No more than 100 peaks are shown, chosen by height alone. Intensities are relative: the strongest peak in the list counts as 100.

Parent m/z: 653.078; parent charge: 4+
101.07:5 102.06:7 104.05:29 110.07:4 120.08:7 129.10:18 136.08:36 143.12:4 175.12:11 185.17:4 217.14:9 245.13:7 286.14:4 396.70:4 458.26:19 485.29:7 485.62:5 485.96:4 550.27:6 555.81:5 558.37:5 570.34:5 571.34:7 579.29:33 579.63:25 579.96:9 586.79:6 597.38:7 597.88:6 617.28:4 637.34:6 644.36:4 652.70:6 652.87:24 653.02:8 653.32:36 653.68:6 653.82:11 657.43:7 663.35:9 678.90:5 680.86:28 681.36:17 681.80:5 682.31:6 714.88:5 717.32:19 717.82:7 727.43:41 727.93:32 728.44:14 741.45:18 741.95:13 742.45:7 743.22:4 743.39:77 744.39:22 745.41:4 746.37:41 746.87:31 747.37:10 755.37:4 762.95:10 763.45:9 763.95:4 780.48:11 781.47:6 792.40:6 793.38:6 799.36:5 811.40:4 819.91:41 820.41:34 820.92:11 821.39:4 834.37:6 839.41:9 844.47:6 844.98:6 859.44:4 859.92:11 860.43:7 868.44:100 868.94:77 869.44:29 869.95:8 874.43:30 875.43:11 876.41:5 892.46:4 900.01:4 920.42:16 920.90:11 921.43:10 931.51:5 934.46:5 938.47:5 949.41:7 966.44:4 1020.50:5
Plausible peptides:
  RAMVIGDMPFMSYHISREEALR 99%
Mods: none; Formula: C113H181N33O32S3; Measured neutral mass: 2608.283 Da
Fragment matches: 175.12 is y1, 555.81 is y9++, 637.34 is y10++, 680.86 is y11++, 746.37 is y12++, 819.91 is y13++, 868.44 is y14++, 579.29 is y14+++, 458.26 is b4, 571.34 is b5, 743.39 is b7, 874.43 is b8, 811.40 is y13-NH3++, 859.44 is y14-H2O++, 859.92 is y14-NH3++, 217.14 is internal-PF-CO, 245.13 is internal-PF, 286.14 is internal-IGD, 102.06 is imm. E, 104.05 is imm. M, 110.07 is imm. H, 120.08 is imm. F, 136.08 is imm. Y, 579.63 is y14+++ isotope, 579.96 is y14+++ 2nd isotope, 681.36 is y11++ isotope, 744.39 is b7 isotope, 746.87 is y12++ isotope, 747.37 is y12++ 2nd isotope, 820.41 is y13++ isotope, 820.92 is y13++ 2nd isotope, 860.43 is y14-NH3++ isotope, 868.94 is y14++ isotope, 869.44 is y14++ 2nd isotope, 875.43 is b8 isotope

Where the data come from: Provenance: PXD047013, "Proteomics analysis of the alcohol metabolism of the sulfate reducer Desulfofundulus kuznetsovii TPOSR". Source species: Desulfofundulus sp. TPOSR. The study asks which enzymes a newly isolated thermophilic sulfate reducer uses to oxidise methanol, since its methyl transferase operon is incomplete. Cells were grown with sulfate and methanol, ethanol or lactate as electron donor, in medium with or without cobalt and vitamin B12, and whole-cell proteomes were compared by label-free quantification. Sample details: strain: TPOSR (DSM 110707); genome: GCF_011393055.1; material: cells; treatment: lactate (20 mM) as electron donor; time: mid-exponential phase. For digestion, trypsin was used. Instrument: Orbitrap Exploris 480; fragmentation: HCD.